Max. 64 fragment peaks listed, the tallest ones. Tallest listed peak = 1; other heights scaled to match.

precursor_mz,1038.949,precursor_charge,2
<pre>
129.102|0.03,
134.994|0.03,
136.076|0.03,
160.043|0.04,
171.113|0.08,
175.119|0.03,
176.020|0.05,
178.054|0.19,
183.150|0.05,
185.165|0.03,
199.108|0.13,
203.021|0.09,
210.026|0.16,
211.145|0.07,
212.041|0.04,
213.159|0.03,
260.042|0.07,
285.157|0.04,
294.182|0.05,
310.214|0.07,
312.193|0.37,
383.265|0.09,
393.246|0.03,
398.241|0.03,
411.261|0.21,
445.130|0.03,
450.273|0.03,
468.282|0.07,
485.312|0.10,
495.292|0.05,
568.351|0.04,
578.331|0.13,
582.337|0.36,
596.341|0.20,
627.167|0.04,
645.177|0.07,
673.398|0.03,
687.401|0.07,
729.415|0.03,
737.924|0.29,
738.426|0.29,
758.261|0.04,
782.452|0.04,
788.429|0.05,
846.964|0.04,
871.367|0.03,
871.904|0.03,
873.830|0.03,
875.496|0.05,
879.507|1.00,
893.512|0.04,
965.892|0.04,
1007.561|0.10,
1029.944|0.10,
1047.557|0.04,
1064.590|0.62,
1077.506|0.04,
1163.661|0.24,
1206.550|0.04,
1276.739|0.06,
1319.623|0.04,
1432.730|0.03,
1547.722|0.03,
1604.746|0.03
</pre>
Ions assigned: 673.398 (y6+), 788.429 (y7+ +D), 1077.506 (y10+ +CAD), 1206.550 (y11+ +E), 1319.623 (y12+ +L), 1432.730 (y13+ +L), 1547.722 (y14+ +D), 1604.746 (y15+ +G), 645.177 (b6+), 758.261 (b7+ +L), 873.830 (b16++), 965.892 (b18++ +LA), 129.102 (y1-H2O+), 627.167 (b6-H2O+), 1029.944 (p-H2O++)
Peptide candidates:
#1 ECCHGDLLECADDRADLAK (0.90)
Mods: none | Cleavages seen: 10 of 18 | Neutral mass: 2075.883 Da | Order not fixed by the main ion series: E1-H4, C10-D12, R14-D16, L17-A18

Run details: Sample origin: Homo sapiens. The sample: material: conditioned medium; extract: GFP-trap immunoprecipitation after DTBP cross-linking. Proteins were proteolysed with trypsin. Spectra were acquired by HCD fragmentation; the instrument was Q Exactive HF.